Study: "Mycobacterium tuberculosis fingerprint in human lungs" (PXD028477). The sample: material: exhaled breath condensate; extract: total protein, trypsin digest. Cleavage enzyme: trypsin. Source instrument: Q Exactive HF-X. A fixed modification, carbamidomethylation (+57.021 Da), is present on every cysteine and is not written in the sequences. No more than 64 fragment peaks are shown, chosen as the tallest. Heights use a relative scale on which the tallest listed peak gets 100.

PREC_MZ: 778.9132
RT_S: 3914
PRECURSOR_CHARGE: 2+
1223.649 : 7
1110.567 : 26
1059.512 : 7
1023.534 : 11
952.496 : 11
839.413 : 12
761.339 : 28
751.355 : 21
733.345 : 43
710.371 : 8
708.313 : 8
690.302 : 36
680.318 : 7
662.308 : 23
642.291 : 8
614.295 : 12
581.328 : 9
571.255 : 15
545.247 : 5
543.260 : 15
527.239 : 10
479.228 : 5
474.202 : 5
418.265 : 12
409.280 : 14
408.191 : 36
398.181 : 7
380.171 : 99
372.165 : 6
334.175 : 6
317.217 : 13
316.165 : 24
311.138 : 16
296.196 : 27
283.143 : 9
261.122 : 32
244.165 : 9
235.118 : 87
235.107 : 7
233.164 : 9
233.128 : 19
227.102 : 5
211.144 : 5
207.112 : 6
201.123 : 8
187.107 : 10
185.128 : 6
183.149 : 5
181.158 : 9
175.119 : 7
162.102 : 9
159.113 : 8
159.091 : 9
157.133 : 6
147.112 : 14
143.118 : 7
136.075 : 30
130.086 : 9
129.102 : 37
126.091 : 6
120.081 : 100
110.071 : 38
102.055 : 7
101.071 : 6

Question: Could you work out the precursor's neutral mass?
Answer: First m/z − 1.00728, then × 2: 1555.812 Da.

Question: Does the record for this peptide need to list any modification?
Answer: Yes. To report: acetylation on K12.

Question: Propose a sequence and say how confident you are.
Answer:
  VSFLSALEEYTK[Acetyl]K (prob. 90%)

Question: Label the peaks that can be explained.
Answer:
  102.055 imm(E)
  120.081 imm(F)
  126.091 imm(K(ac)-NH3)
  129.102 y1-H2O
  130.086 y1-NH3
  136.075 imm(Y)
  143.118 imm(K(ac))
  147.112 y1
  159.113 a2
  187.107 b2
  316.165 b3-H2O
  317.217 y2
  334.175 b3
  418.265 y3
  581.328 y4
  710.371 y5
  839.413 y6
  952.496 y7
  1023.534 y8
  1110.567 y9
  1223.649 y10